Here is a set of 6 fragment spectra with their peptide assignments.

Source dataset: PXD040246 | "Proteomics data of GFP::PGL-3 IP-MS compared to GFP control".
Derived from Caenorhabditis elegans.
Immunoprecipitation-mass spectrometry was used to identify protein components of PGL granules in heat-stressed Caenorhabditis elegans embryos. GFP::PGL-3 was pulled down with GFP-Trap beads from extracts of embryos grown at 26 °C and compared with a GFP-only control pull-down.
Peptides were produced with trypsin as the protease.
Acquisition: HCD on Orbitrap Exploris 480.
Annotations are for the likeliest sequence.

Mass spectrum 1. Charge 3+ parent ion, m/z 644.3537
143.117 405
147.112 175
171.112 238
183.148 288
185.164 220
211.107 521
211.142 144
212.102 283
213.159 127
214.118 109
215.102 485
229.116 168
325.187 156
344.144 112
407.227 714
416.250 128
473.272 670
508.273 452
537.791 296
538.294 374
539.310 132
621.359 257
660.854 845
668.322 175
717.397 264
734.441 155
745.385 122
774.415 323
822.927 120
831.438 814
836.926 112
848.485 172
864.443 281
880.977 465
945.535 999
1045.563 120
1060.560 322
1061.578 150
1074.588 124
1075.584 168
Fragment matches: a2 143.117, b2 171.112, y11²⁺ 660.854, y12²⁺ 717.397, y13²⁺ 774.415, y14-NH3²⁺ 822.927, y14²⁺ 831.438, y15²⁺ 880.977
Candidate: GLVNNIGVRPEYFLSPR (probable)
Formula: C88H139N25O24
Theoretical neutral mass: 1930.0425 Da
Backbone bonds with an ion: 5 of 16
Residues the ladder does not order: G1-L2, G7-R17

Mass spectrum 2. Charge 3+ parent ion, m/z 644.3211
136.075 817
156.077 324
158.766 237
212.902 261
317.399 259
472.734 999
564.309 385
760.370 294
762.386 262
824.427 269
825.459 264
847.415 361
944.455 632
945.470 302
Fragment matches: immonium Y 136.075, y1 156.077, y8²⁺ 472.734, b7 564.309, b9 824.427, y7 847.415, y8 944.455
Candidate: VGAPPAAPYYPPQFVGYH (probable)
Formula: C95H127N21O23
Theoretical neutral mass: 1929.9414 Da
Backbone bonds with an ion: 5 of 17
Residues the ladder does not order: V1-A7, P8-Y9, P12-Y17

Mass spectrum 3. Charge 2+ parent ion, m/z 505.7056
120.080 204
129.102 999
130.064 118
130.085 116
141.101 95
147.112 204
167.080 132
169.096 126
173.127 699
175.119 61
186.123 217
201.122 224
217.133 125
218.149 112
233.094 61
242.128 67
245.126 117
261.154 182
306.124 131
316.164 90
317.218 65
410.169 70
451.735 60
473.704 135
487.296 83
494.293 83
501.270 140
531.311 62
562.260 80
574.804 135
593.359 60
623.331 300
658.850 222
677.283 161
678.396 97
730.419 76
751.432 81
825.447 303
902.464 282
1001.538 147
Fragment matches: y1-H2O 129.102, y1-NH3 130.085, y1 147.112, y2 261.154, a2 306.124, precursor-CH4SO²⁺ 473.704, y4 562.260, y5 677.283
Candidate: M[Oxidation]WDWDNK (probable)
Formula: C45H59N11O14S
Theoretical neutral mass: 1009.3964 Da
Backbone bonds with an ion: 4 of 6
Residues the ladder does not order: M1-W2, W4-D5

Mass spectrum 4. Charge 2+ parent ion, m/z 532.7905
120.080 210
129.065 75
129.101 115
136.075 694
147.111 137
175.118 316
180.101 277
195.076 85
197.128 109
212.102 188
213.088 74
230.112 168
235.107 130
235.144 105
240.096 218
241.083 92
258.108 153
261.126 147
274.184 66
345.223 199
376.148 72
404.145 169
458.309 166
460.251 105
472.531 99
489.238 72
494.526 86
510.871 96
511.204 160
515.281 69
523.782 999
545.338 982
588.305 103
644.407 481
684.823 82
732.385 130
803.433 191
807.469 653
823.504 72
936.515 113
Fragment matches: immonium Y 136.075, y1 175.118, a2 230.112, b2-H2O 240.096, b2-NH3 241.083, b2 258.108, y2 274.184, y3 345.223, b3-NH3 404.145, y4 458.309, y8-NH3²⁺ 460.251, precursor-H2O²⁺ 523.782, y5 545.338, y6 644.407, y7 807.469, y8 936.515
Candidate: QEYVSIAVR (confident)
Formula: C47H77N13O15
Theoretical neutral mass: 1063.5662 Da
Backbone bonds with an ion: 8 of 8
Residues the ladder does not order: none

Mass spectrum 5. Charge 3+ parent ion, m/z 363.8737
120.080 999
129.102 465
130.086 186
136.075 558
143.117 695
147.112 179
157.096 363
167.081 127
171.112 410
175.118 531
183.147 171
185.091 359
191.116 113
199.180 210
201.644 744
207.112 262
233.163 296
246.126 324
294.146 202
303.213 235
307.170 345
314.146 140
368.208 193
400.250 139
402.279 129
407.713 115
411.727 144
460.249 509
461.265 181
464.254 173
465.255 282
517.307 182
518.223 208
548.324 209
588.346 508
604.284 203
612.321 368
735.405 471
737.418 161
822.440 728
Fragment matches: immonium F 120.080, a2 143.117, internal PS-CO 157.096, internal PS-H2O 167.081, b2 171.112, y1 175.118, internal PS 185.091, y3²⁺ 201.644, y2 303.213, y8³⁺ 307.170, y6²⁺ 368.208, y3 402.279, y7²⁺ 411.727, y8²⁺ 460.249, y4 517.307, internal PSFAD 518.223, y5 588.346, y6 735.405, y7 822.440
Candidate: VAPSFADVKR (confident)
Formula: C49H80N14O14
Theoretical neutral mass: 1088.5978 Da
Backbone bonds with an ion: 8 of 9
Residues the ladder does not order: V1-A2

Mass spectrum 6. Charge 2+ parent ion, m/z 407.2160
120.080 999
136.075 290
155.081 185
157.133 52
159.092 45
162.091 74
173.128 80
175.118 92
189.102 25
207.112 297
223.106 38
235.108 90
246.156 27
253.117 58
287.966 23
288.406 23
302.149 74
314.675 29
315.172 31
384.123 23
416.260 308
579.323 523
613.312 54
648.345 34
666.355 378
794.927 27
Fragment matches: immonium F 120.080, immonium Y 136.075, y1 175.118, a2 207.112, b2 235.108, y2 246.156, y4 416.260, y5 579.323, y6-H2O 648.345, y6 666.355
Candidate: FSYGLAR (confident)
Formula: C38H56N10O10
Theoretical neutral mass: 812.4181 Da
Backbone bonds with an ion: 5 of 6
Residues the ladder does not order: G4-L5